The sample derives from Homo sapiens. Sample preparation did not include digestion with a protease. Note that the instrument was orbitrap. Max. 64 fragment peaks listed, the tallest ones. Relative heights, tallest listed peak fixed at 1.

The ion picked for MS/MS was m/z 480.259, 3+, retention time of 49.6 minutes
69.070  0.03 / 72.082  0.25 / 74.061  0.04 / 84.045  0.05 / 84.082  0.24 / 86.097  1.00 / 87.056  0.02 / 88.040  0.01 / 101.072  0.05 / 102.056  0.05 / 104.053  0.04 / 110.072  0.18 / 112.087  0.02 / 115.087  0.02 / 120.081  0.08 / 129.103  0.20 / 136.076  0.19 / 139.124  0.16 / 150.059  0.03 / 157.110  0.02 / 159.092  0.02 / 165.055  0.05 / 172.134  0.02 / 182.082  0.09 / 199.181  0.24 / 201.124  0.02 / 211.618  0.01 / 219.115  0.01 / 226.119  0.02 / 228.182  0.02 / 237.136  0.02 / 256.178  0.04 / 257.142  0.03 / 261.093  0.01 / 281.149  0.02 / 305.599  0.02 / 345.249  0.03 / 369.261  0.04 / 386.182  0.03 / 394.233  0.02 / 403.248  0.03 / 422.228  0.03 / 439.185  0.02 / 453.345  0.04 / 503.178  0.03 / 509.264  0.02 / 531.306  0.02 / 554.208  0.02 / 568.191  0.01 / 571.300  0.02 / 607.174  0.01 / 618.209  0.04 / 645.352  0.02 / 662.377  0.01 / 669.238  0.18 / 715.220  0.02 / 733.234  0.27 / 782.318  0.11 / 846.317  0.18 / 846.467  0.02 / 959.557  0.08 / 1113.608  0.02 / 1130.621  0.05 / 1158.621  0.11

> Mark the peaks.
182.082 y_1; 281.149 y_2; 256.178 b_2; 403.248 b_3; 531.306 b_4; 645.352 b_5; 1158.621 b_9; 571.300 b_9-NH3^2; 228.182 a_2; 1130.621 a_9; 386.182 internal-TFH; 72.082 Imm-V; 74.061 Imm-T; 84.045 Imm-Q-NH3; 84.082 Imm-K-NH3; 87.056 Imm-N; 101.072 Imm-Q; 110.072 Imm-H; 112.087 Imm-R-NH3; 120.081 Imm-F; 136.076 Imm-Y

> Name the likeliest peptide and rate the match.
{"RVFQNKTFHVY": 0.99}

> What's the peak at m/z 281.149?
The peak at m/z 281.149 is assigned to y_2, which represents the last 2 residues (VY), charge 1+.

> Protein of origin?
Protein C-mannosyl-transferase DPY19L3 (DPY19L3, Q6ZPD9), residues 700 to 710.

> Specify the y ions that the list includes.
y1 and y2.

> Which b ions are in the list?
b2, b3, b4, b5 and b9.